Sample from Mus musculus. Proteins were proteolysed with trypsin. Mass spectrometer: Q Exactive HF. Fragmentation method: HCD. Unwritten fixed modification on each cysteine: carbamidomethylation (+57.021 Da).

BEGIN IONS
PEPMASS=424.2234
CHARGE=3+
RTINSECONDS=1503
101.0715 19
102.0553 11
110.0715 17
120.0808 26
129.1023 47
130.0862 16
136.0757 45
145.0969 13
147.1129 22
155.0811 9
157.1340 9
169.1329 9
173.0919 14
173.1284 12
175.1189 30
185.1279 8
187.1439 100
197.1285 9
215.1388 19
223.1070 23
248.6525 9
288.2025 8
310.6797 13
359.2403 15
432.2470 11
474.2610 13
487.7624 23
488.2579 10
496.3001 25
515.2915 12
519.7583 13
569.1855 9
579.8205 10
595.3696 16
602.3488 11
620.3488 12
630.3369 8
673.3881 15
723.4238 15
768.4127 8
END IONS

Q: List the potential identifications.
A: TLEGM[Oxidation]GAVHALR
Reliability: near certain
Also possible: none close

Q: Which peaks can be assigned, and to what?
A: 102.0553 imm E, 110.0715 imm H, 175.1189 y1, 187.1439 a2, 197.1285 b2-H2O, 215.1388 b2, 248.6525 y4²⁺, 288.2025 y2, 359.2403 y3, 496.3001 y4, 519.7583 y10-H2O²⁺, 595.3696 y5, 723.4238 y7

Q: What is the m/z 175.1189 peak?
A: m/z 175.1189 represents y1, namely the last residue (R), charge 1+.

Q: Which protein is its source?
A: Titin (Ttn, A2ASS6), residues 32819 to 32830.

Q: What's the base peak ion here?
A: m/z 187.1439 is labelled a2, which refers to the first 2 residues (TL), charge 1+, minus CO.

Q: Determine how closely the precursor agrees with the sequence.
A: Since the calculated m/z is 424.2239, the error works out to -1.2 ppm.